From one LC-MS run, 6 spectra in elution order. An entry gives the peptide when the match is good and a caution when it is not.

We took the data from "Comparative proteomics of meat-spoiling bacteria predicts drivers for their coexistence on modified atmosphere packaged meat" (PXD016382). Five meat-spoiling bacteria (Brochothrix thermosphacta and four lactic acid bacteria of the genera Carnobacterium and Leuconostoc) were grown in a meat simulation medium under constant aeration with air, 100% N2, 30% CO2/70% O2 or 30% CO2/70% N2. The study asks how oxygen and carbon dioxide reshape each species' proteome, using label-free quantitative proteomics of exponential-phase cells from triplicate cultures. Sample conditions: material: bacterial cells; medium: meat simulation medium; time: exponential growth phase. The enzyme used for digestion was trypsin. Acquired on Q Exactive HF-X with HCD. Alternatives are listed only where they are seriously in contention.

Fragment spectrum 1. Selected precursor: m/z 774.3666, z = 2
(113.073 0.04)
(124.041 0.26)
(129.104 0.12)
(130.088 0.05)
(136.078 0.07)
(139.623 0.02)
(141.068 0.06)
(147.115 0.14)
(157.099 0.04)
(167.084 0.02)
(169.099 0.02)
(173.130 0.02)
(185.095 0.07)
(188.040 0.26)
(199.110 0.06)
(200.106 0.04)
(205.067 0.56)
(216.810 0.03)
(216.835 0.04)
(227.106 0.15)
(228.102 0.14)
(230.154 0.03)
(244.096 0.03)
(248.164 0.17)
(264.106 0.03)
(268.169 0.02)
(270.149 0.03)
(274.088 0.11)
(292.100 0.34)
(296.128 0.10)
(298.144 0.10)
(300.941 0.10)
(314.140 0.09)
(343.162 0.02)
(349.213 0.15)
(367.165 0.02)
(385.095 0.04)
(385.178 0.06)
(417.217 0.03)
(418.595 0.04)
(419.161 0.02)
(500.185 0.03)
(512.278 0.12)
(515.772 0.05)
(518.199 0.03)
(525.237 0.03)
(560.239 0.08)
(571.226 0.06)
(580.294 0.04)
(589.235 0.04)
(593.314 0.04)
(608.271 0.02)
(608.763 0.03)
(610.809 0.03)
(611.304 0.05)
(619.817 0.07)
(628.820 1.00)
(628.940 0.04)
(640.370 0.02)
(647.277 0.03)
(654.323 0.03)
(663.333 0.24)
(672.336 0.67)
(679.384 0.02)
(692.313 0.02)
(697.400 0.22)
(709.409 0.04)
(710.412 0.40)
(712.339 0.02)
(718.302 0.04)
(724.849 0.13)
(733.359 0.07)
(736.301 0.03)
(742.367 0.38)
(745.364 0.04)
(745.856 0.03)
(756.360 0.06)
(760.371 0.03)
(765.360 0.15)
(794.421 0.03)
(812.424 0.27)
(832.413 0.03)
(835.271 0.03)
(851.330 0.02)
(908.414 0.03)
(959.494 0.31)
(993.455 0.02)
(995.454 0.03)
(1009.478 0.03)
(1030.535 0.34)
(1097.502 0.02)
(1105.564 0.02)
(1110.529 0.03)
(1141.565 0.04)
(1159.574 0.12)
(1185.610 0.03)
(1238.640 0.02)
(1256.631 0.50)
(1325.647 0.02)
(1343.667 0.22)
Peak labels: y1 +K 147.115, y2 +T 248.164, y3 +T 349.213, y4 +Y 512.278, y5 +K 640.370, y6 +G 697.400, y7 +D 812.424, y8 +F 959.494, y9 +A 1030.535, y9(2+) 515.772, y10 +E 1159.574, y10(2+) 580.294, y11 +P 1256.631, y11(2+) 628.820, y12 +S 1343.667, y12(2+) 672.336, y13(2+) +M(+15.99) 745.856, b2 +GM(+15.99) 205.067, b3 +S 292.100, b5 +PE 518.199, b6 +A 589.235, b7 +F 736.301, b8 +D 851.330, y1-H2O 129.104, y1-NH3 130.088, y2-H2O 230.154, y6-H2O 679.384, y7-H2O 794.421, y10-H2O 1141.565, y11-H2O(2+) 619.817, y12-H2O 1325.647, y12-H2O(2+) 663.333, b2-CH4SO 141.068, b3-CH4SO 228.102, b3-H2O 274.088, b5-H2O 500.185, b6-CH4SO 525.237, b6-H2O 571.226, b7-H2O 718.302, b13-H2O(2+) 692.313, a3 264.106, parent-CH4SO(2+) 742.367, parent-H2O(2+) 765.360, SP-CO internal 157.099, SP-H2O internal 167.084, SP internal 185.095, PE-CO internal 199.110, PE internal 227.106, SPE-H2O internal 296.128, PEA internal 298.144, SPE internal 314.140, SPEA internal 385.178, PEAFD internal 560.239, immonium Y 136.078
Suggested sequence: GM(+15.99)SPEAFDGKYTTK
ID confidence: 0.99
Other contenders: none

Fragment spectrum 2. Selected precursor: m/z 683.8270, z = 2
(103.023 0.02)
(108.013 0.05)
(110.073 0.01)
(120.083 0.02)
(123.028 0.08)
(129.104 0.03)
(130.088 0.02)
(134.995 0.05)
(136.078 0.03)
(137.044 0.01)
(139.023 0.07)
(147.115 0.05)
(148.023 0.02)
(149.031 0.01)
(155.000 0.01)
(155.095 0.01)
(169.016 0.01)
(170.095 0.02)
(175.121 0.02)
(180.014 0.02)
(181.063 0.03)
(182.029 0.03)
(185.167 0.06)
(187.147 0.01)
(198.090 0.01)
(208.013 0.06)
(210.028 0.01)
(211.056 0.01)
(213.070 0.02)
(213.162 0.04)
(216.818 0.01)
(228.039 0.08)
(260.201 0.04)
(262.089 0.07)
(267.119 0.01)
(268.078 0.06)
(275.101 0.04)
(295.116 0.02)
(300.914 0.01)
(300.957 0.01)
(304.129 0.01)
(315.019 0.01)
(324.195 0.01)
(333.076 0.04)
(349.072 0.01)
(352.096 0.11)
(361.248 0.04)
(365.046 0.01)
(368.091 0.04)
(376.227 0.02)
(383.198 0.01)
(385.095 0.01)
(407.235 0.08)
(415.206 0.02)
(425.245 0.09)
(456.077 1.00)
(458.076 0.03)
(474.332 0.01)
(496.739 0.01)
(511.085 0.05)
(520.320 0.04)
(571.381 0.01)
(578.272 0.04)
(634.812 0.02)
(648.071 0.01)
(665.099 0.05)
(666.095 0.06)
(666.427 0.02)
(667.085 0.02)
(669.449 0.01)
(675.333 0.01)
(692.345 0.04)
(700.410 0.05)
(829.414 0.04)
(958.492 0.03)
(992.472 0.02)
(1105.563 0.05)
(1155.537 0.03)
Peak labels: y1 +K 147.115, y2 +I 260.201, y3 +T 361.248, y6 +PNQ 700.410, y8 +EE 958.492, y9 +F 1105.563, b2 +NM(+15.99) 262.089, y1-H2O 129.104, y1-NH3 130.088, b2-CH4SO 198.090, immonium F 120.083
Suggested sequence: NM(+15.99)FEEPNQTIK
ID confidence: 0.45
Other contenders: NM(+15.99)FEEPNQTLK, 0.45

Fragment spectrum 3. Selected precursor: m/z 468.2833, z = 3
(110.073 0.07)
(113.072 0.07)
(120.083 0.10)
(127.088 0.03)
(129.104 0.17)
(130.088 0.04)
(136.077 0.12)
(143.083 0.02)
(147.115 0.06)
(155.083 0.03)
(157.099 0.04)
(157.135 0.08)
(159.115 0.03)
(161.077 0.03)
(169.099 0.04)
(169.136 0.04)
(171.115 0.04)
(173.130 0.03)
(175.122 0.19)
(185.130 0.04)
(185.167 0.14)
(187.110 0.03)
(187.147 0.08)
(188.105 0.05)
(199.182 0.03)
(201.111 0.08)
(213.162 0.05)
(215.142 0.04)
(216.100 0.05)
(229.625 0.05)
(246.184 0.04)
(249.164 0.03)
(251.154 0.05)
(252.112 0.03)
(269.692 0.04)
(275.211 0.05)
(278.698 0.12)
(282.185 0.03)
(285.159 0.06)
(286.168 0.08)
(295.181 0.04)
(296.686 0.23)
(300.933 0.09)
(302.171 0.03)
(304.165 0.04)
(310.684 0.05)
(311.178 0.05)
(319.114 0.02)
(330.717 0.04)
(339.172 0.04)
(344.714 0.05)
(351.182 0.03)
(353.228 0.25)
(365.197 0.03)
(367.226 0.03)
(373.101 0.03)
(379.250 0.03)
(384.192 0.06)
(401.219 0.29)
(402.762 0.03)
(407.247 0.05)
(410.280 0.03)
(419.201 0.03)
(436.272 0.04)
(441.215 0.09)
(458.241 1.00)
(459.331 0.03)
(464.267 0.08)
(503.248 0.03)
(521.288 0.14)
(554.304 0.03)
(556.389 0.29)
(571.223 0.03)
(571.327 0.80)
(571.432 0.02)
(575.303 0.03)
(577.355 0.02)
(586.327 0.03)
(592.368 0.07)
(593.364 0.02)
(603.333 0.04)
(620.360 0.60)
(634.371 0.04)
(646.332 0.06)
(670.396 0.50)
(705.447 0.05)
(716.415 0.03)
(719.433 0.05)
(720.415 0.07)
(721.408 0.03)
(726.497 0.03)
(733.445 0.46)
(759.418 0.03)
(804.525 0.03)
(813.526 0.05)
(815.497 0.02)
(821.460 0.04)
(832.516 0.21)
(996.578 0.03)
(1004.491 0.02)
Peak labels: y1 +R 175.122, y2 +E 304.165, y3 +P 401.219, y3(2+) 201.111, y4 +G 458.241, y4(2+) 229.625, y5 +L 571.327, y5(2+) 286.168, y6 +V 670.396, b2 +GV 157.099, b4 +LH 407.247, b5 +N 521.288, b6 +V 620.360, b6(2+) 310.684, b7 +I 733.445, b7(2+) 367.226, b8 +V 832.516, y3-NH3 384.192, y4-NH3 441.215, y5-NH3 554.304, b6-NH3 603.333, b6-NH3(2+) 302.171, b7-NH3 716.415, a2 129.104, a4 379.250, a6 592.368, a7 705.447, a8 804.525, GP-CO internal 127.088, GP internal 155.083, LG internal 171.115, VL-CO internal 185.167, VL internal 213.162, LH internal 251.154, HN internal 252.112, HNV internal 351.182, LHN internal 365.197, VLHN internal 464.267, immonium H 110.073
Suggested sequence: GVLHNVIVLGPER
ID confidence: 0.99
Other contenders: none
Probably mixed in: NTFDLSAVPAIKK (3+, m/z 468.61): y1 147.115, b2 216.100, y2 275.211, y4 459.331, y5 556.389, y7 726.497, y8 813.526

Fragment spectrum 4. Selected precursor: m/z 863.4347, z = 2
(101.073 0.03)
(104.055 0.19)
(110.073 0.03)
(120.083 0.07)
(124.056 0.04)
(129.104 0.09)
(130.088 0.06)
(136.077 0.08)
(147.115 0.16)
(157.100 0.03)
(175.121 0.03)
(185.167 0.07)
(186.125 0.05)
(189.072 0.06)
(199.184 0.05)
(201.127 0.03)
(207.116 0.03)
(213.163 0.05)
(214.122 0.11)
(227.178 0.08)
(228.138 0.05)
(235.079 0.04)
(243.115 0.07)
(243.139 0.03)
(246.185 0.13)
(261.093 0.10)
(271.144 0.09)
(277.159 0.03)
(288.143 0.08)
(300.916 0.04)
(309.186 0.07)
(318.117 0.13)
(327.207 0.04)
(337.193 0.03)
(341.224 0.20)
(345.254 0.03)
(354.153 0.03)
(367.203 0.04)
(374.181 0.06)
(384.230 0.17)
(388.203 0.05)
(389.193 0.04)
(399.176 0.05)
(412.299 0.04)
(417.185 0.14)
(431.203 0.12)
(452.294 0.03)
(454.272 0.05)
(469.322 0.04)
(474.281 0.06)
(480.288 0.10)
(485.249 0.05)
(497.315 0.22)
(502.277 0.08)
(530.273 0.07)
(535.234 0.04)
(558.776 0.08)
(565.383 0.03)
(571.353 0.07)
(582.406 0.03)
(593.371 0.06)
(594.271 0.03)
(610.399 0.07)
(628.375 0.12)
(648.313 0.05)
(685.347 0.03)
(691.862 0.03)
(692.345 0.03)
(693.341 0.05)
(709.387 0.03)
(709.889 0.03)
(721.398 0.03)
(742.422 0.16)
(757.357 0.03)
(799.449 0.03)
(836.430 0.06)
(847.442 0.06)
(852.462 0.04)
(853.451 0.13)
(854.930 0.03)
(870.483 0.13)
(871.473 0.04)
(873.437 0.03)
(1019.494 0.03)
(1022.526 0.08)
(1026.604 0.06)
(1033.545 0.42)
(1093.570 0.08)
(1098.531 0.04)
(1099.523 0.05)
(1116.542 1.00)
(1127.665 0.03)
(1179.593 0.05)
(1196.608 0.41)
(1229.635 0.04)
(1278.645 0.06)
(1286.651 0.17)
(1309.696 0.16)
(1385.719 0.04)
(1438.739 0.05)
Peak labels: y1 +K 147.115, y2 +V 246.185, y3 +V 345.254, y5 +PE 571.353, y6 +G 628.375, y7 +N 742.422, y8 +Q 870.483, y9 +Y 1033.545, y10 +Y 1196.608, y11 +L 1309.696, y12 +E 1438.739, b2 +VG 157.100, b3 +M 288.143, b4 +E 417.185, b5 +L 530.273, b6 +Y 693.341, y1-NH3 130.088, y8-H2O 852.462, y8-NH3 853.451, y10-NH3 1179.593, b4-H2O 399.176, a2 129.104, a4 389.193, a5 502.277, parent-NH3(2+) 854.930, GME internal 318.117, MEL internal 374.181, GMEL internal 431.203, immonium Q 101.073, immonium M 104.055, immonium Y 136.077
Suggested sequence: VGMELYYQNGPEVVK
ID confidence: 0.90
Other contenders: none
Probably mixed in: IINVGIPGDTTNGGLER (2+, m/z 863.47): y1 175.121, b2 227.178, b3 341.224, b5 497.315, b6 610.399, y8 847.442, y10 1019.494, y11 1116.542, y12 1229.635, y13 1286.651, y14 1385.719

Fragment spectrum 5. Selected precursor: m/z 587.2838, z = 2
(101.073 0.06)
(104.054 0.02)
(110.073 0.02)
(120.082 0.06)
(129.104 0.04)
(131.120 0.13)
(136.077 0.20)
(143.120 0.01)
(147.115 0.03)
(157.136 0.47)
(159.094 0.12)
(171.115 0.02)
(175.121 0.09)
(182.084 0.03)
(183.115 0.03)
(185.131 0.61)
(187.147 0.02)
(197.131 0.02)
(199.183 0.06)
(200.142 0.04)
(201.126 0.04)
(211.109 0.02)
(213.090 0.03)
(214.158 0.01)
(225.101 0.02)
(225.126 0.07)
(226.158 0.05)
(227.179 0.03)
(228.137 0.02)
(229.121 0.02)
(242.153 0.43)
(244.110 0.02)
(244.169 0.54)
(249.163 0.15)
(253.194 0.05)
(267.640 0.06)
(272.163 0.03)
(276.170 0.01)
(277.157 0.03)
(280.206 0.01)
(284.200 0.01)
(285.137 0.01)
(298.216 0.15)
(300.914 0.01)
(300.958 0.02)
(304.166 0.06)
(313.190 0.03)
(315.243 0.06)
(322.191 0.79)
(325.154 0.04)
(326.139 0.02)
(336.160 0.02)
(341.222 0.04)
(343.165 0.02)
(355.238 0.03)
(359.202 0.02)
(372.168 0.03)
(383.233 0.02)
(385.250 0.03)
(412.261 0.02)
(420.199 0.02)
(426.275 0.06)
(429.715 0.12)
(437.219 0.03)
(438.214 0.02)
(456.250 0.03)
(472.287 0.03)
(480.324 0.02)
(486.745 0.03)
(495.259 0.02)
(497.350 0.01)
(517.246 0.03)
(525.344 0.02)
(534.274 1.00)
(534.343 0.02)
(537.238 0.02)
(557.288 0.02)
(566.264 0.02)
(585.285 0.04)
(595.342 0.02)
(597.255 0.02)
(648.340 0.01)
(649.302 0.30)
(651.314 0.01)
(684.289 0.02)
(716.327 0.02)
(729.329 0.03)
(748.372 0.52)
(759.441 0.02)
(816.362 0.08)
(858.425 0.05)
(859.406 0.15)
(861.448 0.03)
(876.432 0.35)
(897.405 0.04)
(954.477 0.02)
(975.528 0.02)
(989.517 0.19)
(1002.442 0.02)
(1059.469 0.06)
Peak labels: y1 +R 175.121, y2 +E 304.166, y4 +FD 566.264, y5 +Y 729.329, y6 +S 816.362, y7 +W 1002.442, y8 +G 1059.469, b2 +IG 171.115, a2 143.120, immonium F 120.082, immonium Y 136.077, immonium W 159.094
Suggested sequence: IGWSYFDER selected as M+1
ID confidence: 0.80
Other contenders: none
Probably mixed in: ALLQVDPDFR (2+, m/z 587.32): b2 185.131, b3 298.216, y2 322.191, b4 426.275, y3 437.219, b5 525.344, y4 534.274, y5 649.302, y6 748.372, y7 876.432, y8 989.517

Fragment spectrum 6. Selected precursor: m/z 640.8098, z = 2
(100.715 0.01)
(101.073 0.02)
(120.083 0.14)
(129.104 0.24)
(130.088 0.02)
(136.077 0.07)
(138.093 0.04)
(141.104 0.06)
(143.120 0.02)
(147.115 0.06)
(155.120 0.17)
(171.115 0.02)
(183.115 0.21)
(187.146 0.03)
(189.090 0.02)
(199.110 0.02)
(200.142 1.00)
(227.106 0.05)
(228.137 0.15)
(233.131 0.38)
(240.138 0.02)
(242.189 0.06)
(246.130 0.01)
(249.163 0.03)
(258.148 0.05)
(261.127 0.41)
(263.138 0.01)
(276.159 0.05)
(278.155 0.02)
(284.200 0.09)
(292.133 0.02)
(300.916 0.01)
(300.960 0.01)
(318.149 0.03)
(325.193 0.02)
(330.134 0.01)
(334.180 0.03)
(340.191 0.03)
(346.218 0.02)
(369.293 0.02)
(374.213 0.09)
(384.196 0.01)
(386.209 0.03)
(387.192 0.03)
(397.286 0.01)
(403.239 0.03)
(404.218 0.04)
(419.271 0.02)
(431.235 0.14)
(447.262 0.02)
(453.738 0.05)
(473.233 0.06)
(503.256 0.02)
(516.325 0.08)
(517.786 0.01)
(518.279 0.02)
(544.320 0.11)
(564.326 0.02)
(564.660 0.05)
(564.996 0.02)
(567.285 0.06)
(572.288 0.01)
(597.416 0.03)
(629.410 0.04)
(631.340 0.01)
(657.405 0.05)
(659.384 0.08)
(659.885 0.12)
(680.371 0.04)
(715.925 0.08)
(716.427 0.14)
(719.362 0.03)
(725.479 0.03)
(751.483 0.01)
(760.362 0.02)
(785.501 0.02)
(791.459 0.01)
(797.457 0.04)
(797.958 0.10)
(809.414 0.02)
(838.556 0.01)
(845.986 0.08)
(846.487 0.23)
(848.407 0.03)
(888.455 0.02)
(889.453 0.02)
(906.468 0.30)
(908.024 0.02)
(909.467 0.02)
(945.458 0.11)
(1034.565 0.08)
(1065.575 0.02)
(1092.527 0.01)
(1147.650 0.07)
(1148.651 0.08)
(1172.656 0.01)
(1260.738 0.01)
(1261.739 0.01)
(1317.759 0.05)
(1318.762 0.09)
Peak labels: y4 572.288, y5 +F 719.362, y6 +E 848.407, y7 +P 945.458, y7(2+) 473.233, y8 +F 1092.527, b2 +TS 189.090, b3-H2O 318.149, immonium F 120.083, immonium Y 136.077
Suggested sequence: TSFPEFSFYR
ID confidence: 0.90
Other contenders: none
Probably mixed in: NLPYIGILKPEIYQEK (3+, m/z 640.04): y1 147.115, b2 228.137, y2 276.159, b3 325.193, y3 404.218, y4 567.285, y5 680.371, y6 809.414, y7 906.468, y8 1034.565, y9 1147.650, y10 1260.738, y11 1317.759